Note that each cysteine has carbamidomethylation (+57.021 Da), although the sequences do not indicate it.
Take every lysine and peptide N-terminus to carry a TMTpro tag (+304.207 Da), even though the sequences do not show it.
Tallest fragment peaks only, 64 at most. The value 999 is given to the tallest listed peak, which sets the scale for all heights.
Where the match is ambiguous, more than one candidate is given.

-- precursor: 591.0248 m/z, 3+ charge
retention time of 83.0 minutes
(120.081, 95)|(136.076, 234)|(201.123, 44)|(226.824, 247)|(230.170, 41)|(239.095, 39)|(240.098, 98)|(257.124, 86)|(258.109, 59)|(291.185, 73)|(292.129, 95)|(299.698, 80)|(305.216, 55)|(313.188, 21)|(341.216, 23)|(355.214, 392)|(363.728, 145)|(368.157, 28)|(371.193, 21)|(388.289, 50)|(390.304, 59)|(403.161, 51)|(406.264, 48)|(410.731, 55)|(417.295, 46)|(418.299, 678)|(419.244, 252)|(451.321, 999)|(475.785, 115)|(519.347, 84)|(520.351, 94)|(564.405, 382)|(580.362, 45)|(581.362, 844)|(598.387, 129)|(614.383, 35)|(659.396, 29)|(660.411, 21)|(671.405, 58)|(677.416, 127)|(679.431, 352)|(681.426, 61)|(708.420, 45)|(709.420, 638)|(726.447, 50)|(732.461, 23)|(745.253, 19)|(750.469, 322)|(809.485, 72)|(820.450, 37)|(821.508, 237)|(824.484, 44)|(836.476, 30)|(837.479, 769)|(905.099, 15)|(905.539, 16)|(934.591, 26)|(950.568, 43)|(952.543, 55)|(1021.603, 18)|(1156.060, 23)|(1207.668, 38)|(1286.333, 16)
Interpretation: LYQQLAADLK
Posterior probability: 99%
Close rivals: none close
PTMs: only the fixed ones | Elemental formula: C69[13C]14H137N15[15N]4O22 | Precursor error: -0.6 ppm | Intensity explained: 68% | Bond coverage: 9 of 9 | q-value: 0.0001 | Measured neutral mass: 1770.053 Da
What each peak is: imm(Y) at 136.076; int QQ at 257.124; int AAD at 258.109; int YQ at 292.129; tag ion at 305.216; int QLA at 313.188; int LAAD at 371.193; a1 at 390.304; b1 at 418.299; y1 at 451.321; y2 at 564.405; b2 at 581.362; y3 at 679.431; a3 at 681.426; b3 at 709.420; y4-H2O at 732.461; y4 at 750.469; a4 at 809.485; b4-NH3 at 820.450; y5 at 821.508; b4 at 837.479; y6 at 934.591; b5 at 950.568; b6 at 1021.603; b8 at 1207.668

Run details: Digestion protease: trypsin. Instrument of acquisition: Orbitrap Fusion Lumos.